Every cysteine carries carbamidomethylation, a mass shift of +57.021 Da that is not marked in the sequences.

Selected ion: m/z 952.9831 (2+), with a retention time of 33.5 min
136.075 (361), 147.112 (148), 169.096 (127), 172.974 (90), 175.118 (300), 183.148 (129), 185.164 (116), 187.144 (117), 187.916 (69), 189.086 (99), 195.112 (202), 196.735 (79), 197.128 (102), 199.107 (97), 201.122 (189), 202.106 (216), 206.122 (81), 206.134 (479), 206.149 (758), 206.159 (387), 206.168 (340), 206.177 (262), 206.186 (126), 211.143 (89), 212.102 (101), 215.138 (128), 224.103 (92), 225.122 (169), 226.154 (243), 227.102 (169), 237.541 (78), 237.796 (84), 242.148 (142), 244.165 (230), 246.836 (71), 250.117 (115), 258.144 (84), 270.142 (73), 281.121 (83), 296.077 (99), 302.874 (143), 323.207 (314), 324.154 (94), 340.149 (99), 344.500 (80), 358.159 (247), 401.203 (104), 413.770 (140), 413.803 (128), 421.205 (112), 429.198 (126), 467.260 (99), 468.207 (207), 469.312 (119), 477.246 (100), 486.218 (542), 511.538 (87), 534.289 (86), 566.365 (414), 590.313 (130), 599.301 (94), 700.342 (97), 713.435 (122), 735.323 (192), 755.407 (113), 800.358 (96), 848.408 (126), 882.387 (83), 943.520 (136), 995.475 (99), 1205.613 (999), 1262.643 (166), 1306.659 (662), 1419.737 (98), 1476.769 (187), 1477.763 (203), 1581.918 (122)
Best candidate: (ac)-LSDAGITPLFLTSQEDR
Estimated probability: 85%
Other contenders: none close
Chemical formula: C83H133N21O30; Error: -0.6 ppm; Bond coverage: 9 of 16; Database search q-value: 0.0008; Measured neutral mass: 1903.952 Da; Order not shown by the fragments: L1-D3, P8-L9, T12-D16
Interpreted peaks: 175.118 -> y(1), 735.323 -> y(6), 848.408 -> y(7), 995.475 -> y(8), 1205.613 -> y(10), 1306.659 -> y(11), 1419.737 -> y(12), 1476.769 -> y(13), 358.159 -> b(3), 429.198 -> b(4), 486.218 -> b(5), 599.301 -> b(6), 700.342 -> b(7), 225.122 -> b(2)-H2O, 340.149 -> b(3)-H2O, 468.207 -> b(5)-H2O, 215.138 -> a(2), 401.203 -> a(4), 242.148 -> internal AGI, 1477.763 -> y(13) isotope

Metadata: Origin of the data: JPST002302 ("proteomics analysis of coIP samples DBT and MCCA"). This sample is of Mus musculus origin. Experimental condition: treatment: anti-MCCA antibody pull-down. Digestion was done with trypsin. Spectra were acquired by HCD fragmentation; the instrument was Q Exactive.